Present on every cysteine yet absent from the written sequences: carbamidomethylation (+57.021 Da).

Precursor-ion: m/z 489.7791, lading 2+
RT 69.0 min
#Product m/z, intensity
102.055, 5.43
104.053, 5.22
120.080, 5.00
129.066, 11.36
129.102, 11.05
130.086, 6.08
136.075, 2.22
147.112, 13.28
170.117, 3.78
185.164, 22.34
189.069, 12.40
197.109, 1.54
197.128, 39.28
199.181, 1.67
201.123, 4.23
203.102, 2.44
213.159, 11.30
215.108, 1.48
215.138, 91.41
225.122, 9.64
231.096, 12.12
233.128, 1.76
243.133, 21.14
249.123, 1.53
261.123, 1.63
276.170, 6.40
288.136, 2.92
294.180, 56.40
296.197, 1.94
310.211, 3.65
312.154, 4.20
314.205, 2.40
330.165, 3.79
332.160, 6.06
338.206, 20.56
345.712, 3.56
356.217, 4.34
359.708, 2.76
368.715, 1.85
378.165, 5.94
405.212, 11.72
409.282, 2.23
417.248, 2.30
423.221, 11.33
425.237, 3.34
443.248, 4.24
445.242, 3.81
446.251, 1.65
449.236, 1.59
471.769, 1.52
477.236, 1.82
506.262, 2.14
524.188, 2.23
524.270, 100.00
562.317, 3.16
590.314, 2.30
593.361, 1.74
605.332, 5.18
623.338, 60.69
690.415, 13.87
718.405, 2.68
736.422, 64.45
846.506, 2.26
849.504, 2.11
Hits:
- EILVTEFK	confident
Modified residues: none | Chemical formula: C46H75N9O14 | Calculated mass: 977.5433 Da | Precursor error: +0.3 ppm | Bond coverage: 7 of 7 | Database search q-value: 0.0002 | Protein: Patatin (AXG93_3943s1250, A0A176WD98) | Location: 135-142 | Measured neutral mass: 977.544 Da | Order taken from the database: none
Peaks accounted for: {"a1": 102.055, "imm(F)": 120.080, "y1-H2O": 129.102, "y1-NH3": 130.086, "y1": 147.112, "int LV-CO": 185.164, "int VT": 201.123, "int TE-CO": 203.102, "int LV": 213.159, "a2": 215.138, "b2-H2O": 225.122, "int TE": 231.096, "b2": 243.133, "y2-H2O": 276.170, "y2": 294.180, "int LVT-H2O": 296.197, "int VTE-H2O": 312.154, "int LVT": 314.205, "int VTE": 330.165, "b3-H2O": 338.206, "b3": 356.217, "y6-H2O++": 359.708, "y6++": 368.715, "int TEF": 378.165, "y3-H2O": 405.212, "y3": 423.221, "int LVTE": 443.248, "int VTEF": 477.236, "y4-H2O": 506.262, "y4": 524.270, "y5-H2O": 605.332, "y5": 623.338, "y6-H2O": 718.405, "y6": 736.422, "y7": 849.504}

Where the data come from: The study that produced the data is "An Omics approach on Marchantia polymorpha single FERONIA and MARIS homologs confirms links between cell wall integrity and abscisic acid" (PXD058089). The sample was obtained from Marchantia polymorpha. Sample details: run type: fraction series; material: thallus with rhizoids; pooled conditions: Tak-1, Tak-2, Mpfer-1, Mpmri-1; extract: strong cation exchange fractionation; fraction: SCX fraction 6. The sample was digested using trypsin. How were the spectra acquired? On Q Exactive Plus, using HCD.